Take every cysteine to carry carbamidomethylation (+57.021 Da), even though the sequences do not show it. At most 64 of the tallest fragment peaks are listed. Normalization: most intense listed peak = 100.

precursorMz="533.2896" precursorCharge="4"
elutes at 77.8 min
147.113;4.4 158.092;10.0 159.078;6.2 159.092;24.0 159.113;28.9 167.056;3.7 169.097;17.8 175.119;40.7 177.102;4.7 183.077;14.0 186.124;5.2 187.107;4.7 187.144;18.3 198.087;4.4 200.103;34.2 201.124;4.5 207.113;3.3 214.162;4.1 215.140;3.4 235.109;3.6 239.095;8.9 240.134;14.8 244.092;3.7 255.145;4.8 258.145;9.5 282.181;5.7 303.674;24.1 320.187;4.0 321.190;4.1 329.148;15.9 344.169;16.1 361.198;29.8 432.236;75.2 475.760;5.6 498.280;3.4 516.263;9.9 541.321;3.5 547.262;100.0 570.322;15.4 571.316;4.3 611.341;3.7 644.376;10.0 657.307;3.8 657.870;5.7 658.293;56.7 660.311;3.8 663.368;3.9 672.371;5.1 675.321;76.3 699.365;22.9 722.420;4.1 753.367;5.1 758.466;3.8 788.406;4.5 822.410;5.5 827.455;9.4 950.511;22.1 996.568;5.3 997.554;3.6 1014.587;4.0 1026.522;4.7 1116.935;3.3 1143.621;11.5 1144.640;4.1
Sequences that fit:
#1 AQEKIEKPALSFLQDAWR | almost certain
Molecular formula: C97H152N26O28 | Monoisotopic mass: 2129.1269 Da | Intensity explained: 70% | Backbone bonds with an ion: 12 of 17 | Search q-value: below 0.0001 | Protein match: ABC transporter permease (IGS65_006540, A0AAX1K0T4) | Location: 18-35 | Taxon: Streptococcus mutans | Observed mass: 2129.129 Da | Residues the ladder does not order: A1-Q2, K4-I5, P8-A9, L10-F12
Interpreted peaks:
  158.092 y1-NH3
  159.092 Imm-W
  169.097 int(PA)
  175.119 y1
  183.077 b2-NH3
  200.103 b2
  201.124 int(LS)
  207.113 int(SF-CO)
  235.109 int(SF)
  240.134 int(EK-H2O)
  244.092 int(QD)
  258.145 int(EK)
  282.181 int(PAL)
  329.148 b3
  344.169 y2-NH3
  361.198 y2
  432.236 y3
  498.280 b9^2
  547.262 y4
  570.322 b5
  657.307 y5-H2O
  658.293 y5-NH3
  675.321 y5
  699.365 b6
  788.406 y6
  827.455 b7

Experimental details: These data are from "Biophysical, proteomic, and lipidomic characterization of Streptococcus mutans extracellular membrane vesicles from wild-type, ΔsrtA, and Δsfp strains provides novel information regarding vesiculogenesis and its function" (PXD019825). The sample analysed here came from Streptococcus mutans serotype C. The sample: material: cytoplasmic membrane; medium: Terleckyj defined medium; genotype: wild type. Proteins were proteolysed with trypsin. Run on Q Exactive HF.